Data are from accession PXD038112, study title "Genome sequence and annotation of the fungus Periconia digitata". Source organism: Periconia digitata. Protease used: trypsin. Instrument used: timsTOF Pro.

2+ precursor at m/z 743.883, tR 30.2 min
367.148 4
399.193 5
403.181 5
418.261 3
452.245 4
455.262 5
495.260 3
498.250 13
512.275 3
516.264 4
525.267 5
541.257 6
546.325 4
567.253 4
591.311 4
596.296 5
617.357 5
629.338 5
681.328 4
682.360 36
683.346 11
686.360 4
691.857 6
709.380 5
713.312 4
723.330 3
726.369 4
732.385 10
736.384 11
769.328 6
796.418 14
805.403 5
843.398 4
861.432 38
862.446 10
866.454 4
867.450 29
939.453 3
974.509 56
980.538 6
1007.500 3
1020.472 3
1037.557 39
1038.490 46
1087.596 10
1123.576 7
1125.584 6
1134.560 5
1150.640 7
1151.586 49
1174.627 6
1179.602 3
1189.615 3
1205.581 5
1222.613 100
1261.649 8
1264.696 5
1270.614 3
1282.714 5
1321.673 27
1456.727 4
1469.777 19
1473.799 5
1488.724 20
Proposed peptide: RGVASPNPSGDLAVF (prob. 0.85)
PTMs: none | Theoretical neutral mass: 1485.7576 Da | Share of listed intensity explained: 39% | Peptide ends: one end was not made by the enzyme | Stretches of unproven order: R1-N7, P8-S9, G10-D11
What each peak is: 541.257: int PSGDLA; 682.360: b7; 805.403: y8; 866.454: b9; 1020.472: b11-H2O; 1038.490: b11; 1123.576: a12; 1134.560: b12-NH3; 1151.586: b12; 1205.581: b13-NH3; 1222.613: b13; 1321.673: b14